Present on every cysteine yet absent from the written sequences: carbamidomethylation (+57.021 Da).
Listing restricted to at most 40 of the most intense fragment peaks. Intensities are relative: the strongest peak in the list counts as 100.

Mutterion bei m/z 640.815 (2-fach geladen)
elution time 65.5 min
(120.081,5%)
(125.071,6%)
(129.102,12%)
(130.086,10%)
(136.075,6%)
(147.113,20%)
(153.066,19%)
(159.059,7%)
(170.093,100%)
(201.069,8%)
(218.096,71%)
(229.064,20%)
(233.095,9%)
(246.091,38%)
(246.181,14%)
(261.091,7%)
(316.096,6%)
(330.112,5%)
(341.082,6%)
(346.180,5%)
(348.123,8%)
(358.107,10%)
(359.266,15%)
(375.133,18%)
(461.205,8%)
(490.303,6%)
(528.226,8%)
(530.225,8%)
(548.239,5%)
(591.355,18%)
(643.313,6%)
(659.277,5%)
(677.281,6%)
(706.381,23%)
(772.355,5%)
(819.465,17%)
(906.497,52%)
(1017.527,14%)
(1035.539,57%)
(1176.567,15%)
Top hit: NMESLDTMLVK
Posterior probability: 99%
Runners-up: -
Modified residues: none; Elemental formula: C53H93N13O19S2; Monoisotopic mass: 1279.6152 Da; Bonds covered: 9 of 10; Taxon: Dicentrarchus labrax
Ion assignments:
(120.081,5%) unknown
(125.071,6%) unknown
(129.102,12%) y1-H2O
(130.086,10%) y1-NH3
(136.075,6%) unknown
(147.113,20%) y1
(153.066,19%) unknown
(159.059,7%) unknown
(170.093,100%) unknown
(201.069,8%) unknown
(218.096,71%) a2
(229.064,20%) b2-NH3
(233.095,9%) int. TM
(246.091,38%) b2
(246.181,14%) y2
(261.091,7%) int. ME
(316.096,6%) unknown
(330.112,5%) int. MES-H2O
(341.082,6%) unknown
(346.180,5%) int. TML
(348.123,8%) int. MES
(358.107,10%) b3-NH3
(359.266,15%) y3
(375.133,18%) b3
(461.205,8%) int. MESL
(490.303,6%) y4
(528.226,8%) unknown
(530.225,8%) unknown
(548.239,5%) unknown
(591.355,18%) y5
(643.313,6%) unknown
(659.277,5%) unknown
(677.281,6%) unknown
(706.381,23%) y6
(772.355,5%) unknown
(819.465,17%) y7
(906.497,52%) y8
(1017.527,14%) y9-H2O
(1035.539,57%) y9
(1176.567,15%) unknown

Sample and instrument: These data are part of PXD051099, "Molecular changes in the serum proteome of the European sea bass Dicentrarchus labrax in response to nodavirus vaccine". Material from Dicentrarchus labrax was analysed. The sample: material: blood serum. The peptides come from proteins digested with trypsin. The peptides were measured on Orbitrap Exploris 480.